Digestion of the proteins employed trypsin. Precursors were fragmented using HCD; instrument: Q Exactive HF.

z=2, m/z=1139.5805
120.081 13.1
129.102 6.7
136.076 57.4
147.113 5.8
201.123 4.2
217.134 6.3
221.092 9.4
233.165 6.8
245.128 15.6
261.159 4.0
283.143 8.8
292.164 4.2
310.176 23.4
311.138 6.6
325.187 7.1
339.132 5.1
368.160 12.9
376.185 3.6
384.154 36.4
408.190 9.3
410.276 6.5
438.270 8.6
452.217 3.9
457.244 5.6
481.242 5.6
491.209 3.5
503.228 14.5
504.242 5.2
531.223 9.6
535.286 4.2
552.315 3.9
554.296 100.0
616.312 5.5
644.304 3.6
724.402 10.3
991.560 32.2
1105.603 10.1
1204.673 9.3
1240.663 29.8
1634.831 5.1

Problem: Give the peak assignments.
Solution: y1 +K (147.113), y2 +Y (310.176), y3 +F (457.244), y4 +P (554.296), y6 +GI (724.402), y9 +PGL (991.560), y10 +N (1105.603), y11 +V (1204.673), y15 (1634.831), b2 +YG (221.092), b3 +Y (384.154), b4 +F (531.223), b5 +I (644.304), y1-H2O (129.102), y2-H2O (292.164), a4 (503.228), a5 (616.312), internal TV (201.123), internal PF-CO (217.134), internal FI-CO (233.165), internal PF (245.128), internal FI (261.159), internal YF-CO (283.143), internal YF (311.138), internal PGLG (325.187), internal GYF (368.160), internal FID (376.185), internal PFY (408.190), internal PGLGI (438.270), internal GYFI (481.242), Imm-F (120.081), Imm-Y (136.076)

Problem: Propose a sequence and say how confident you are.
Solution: YGYFIDDTVVNPGLGIPFYK, very strong, 99%

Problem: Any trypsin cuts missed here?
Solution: It has none.

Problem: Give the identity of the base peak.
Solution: That peak, m/z 554.296, is y4: the last 4 residues (PFYK), charge 1+.

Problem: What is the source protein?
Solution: Ureidoglycolate hydrolase (PCOR1329_LOCUS77573, A0ABN9XNU8, Prorocentrum cordatum), residues 34 to 53.